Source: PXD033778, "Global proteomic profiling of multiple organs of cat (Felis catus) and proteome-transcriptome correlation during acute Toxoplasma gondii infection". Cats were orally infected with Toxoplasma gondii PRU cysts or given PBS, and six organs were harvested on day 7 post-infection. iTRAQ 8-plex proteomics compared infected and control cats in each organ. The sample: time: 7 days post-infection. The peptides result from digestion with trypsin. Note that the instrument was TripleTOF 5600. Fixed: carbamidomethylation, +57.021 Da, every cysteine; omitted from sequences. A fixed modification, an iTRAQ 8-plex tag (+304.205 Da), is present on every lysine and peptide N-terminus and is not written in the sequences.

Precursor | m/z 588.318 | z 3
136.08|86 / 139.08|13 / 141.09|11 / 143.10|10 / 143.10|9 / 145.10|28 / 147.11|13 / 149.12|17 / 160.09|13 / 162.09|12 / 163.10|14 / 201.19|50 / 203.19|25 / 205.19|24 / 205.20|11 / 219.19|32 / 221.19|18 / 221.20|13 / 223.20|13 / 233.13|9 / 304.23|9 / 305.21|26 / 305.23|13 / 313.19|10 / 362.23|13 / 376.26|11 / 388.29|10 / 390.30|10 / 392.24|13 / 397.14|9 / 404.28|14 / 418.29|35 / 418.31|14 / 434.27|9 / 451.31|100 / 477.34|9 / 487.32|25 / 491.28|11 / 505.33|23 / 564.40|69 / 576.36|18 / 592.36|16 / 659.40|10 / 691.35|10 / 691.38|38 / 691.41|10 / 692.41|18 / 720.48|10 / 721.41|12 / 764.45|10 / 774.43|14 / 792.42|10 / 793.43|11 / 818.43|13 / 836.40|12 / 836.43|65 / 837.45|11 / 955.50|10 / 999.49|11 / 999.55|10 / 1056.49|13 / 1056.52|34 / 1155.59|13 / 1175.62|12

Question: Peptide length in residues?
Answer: 10 residues long.

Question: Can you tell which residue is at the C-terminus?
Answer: Lysine (K).

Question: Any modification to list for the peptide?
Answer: None to report.

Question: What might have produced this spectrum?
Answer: LSADTYEDLK - good, 90%

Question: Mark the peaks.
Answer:
- 136.08: imm. Y
- 305.21: intact tag
- 390.30: a1
- 418.29: b1
- 451.31: y1
- 477.34: a2
- 487.32: b2-H2O
- 505.33: b2
- 564.40: y2
- 576.36: b3
- 691.38: b4
- 774.43: b5-H2O
- 792.42: b5
- 955.50: b6

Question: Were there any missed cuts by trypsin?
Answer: No missed cleavages.

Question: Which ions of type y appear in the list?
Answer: y1 and y2.